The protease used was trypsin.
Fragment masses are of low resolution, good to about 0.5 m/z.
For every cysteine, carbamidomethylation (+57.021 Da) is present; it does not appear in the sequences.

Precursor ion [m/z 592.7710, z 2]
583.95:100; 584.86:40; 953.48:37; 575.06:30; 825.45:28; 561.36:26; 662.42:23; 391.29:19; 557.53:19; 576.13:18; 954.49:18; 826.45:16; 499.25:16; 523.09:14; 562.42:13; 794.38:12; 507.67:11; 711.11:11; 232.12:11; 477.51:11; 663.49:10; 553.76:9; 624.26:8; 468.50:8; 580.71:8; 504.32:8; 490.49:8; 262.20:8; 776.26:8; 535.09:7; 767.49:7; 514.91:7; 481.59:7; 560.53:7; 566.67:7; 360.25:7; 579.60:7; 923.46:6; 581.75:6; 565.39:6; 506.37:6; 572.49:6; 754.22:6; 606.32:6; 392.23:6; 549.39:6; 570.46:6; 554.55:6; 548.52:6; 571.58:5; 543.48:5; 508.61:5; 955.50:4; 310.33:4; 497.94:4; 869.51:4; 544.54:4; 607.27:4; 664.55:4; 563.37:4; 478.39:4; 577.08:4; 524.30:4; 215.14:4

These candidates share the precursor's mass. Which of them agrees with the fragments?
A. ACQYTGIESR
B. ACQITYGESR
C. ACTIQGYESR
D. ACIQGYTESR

A, which is ACQYTGIESR.

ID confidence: high, 99%
Peak identities: 262.20 y2 +SR, 391.29 y3 +E, 504.32 y4 +I, 561.36 y5 +G, 662.42 y6 +T, 825.45 y7 +Y, 953.48 y8 +Q, 477.51 y8^2, 557.53 y9^2 +C, 232.12 b2 +AC, 360.25 b3 +Q, 523.09 b4 +Y, 624.26 b5 +T, 794.38 b7 +GI, 923.46 b8 +E, 468.50 y8-H2O^2, 606.32 b5-H2O, 583.95 precursor-H2O^2, 392.23 y3 M+1, 562.42 y5 M+1, 663.49 y6 M+1, 826.45 y7 M+1, 954.49 y8 M+1